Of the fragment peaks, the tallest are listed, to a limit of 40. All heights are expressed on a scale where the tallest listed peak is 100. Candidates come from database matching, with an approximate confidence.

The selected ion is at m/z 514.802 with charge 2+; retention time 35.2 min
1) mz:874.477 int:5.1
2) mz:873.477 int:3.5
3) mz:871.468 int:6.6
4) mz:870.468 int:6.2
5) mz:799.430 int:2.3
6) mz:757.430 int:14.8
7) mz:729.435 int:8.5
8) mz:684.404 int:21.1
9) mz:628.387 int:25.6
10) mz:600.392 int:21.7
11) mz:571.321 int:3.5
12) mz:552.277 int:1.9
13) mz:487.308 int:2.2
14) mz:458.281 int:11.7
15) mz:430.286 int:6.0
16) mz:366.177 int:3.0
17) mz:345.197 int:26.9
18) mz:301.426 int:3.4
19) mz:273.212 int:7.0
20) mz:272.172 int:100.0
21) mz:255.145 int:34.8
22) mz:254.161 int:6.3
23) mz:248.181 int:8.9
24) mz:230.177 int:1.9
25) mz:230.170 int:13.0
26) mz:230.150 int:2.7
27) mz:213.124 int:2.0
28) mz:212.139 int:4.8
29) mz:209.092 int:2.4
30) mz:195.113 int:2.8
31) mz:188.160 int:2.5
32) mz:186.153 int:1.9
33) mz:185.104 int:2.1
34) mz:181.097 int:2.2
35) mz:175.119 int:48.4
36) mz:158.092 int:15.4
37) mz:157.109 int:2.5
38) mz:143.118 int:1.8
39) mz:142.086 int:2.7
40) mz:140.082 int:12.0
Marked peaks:
  272.172 y(2)
  175.119 y(1)
  255.145 y(2)-17
  345.197 b(1)
  628.387 b(4)
  600.392 a(4)
  684.404 y(6)
  158.092 y(1)-17
  757.430 b(5)
  230.170 tag ion
  458.281 b(2)
  729.435 a(5)
  254.161 y(2)-18
  430.286 a(2)
  571.321 y(5)
  157.109 y(1)-18
  487.308 a(3)
Suggested sequence: (tmt)-DLGLEPR
Confidence: strong, 95%
Calculated monoisotopic mass: 1027.5865 Da; Cleavages seen: 5 of 6

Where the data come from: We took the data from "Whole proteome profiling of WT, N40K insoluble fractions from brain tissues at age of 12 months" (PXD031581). Origin (species): Mus musculus. Experimental condition: run type: fraction series; material: hippocampus; time: 12 months of age; extract: RIPA-insoluble fraction (8 M urea, 2% SDS); tmt mix: wild type and N40K transgenic; fraction: 34. The protein sample was treated with trypsin for digestion. Instrument = Q Exactive HF; fragmentation = HCD.